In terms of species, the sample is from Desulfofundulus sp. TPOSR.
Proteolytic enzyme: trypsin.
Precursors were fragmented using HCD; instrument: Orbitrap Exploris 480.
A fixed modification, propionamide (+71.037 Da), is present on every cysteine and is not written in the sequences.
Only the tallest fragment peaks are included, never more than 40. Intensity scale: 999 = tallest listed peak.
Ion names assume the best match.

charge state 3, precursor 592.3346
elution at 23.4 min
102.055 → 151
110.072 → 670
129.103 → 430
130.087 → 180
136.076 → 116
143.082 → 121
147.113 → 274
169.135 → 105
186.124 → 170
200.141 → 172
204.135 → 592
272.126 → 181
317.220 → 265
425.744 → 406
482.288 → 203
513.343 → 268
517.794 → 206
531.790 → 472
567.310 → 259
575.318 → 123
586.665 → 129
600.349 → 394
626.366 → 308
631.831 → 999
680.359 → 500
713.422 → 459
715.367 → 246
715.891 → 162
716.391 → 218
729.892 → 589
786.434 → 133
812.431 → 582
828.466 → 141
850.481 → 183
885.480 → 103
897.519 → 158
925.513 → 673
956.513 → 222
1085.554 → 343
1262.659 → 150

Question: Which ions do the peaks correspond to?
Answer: imm E (102.055), imm H (110.072), y_1-H2O (129.103), y_1-NH3 (130.087), y_1 (147.113), y_2-H2O (186.124), y_2 (204.135), y_3 (317.220), y_8^2 (425.744), y_9^2 (482.288), y_5 (513.343), b_9^2 (531.790), b_10^2 (567.310), y_11^2 (575.318), prec-NH3^3 (586.665), b_5 (626.366), b_11^2 (631.831), b_12^2 (680.359), y_7 (713.422), b_13^2 (729.892), b_14^2 (786.434), b_7 (812.431), y_8 (850.481), a_8 (897.519), b_8 (925.513), b_11 (1262.659)

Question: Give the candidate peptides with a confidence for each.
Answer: LRLQDGELHAEPVLGK
Match confidence: very high

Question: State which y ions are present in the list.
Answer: y1, y2, y3, y5, y7, y8, y9 and y11.

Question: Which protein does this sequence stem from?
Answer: Molybdopterin molybdenumtransferase (GFC01_00410, A0A6N7ILC4, Desulfofundulus thermobenzoicus), residues 361 to 376; number of other genes with the same peptide: 1.

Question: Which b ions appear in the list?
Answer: b5, b7, b8, b9, b10, b11, b12, b13 and b14.

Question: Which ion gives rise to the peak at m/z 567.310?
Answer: The m/z 567.310 peak is b_10^2, meaning the first 10 residues (LRLQDGELHA), charge 2+.